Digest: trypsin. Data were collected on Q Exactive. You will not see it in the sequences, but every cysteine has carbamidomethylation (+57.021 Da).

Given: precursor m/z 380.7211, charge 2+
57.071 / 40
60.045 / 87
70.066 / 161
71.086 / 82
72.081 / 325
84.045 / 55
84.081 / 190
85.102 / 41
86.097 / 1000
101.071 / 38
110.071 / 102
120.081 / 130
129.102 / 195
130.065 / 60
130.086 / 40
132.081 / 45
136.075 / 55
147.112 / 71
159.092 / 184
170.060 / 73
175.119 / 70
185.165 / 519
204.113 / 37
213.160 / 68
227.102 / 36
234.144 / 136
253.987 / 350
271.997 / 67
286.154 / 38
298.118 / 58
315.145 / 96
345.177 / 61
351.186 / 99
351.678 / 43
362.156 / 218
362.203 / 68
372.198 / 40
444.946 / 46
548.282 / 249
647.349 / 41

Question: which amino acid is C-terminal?
Lysine, i.e. K.

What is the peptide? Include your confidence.
  LVWGASK, 0.98

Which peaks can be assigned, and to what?
immonium S: 60.05
immonium V: 72.08
immonium K-NH3: 84.08
immonium L/I: 86.10
y1-H2O: 129.10
y1-NH3: 130.09
y1: 147.11
immonium W: 159.09
a2: 185.17
b2: 213.16
y2: 234.14
int VW: 286.15
int WGA: 315.15
y4-NH3: 345.18
y4: 362.20
y5: 548.28
y6: 647.35

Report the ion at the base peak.
The annotation at m/z 86.097 is immonium L/I, which stands for the immonium ion of leucine or isoleucine.

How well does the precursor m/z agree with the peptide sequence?
The calculated m/z equals 380.7212; accordingly, the error equals -0.4 ppm.

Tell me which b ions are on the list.
b2.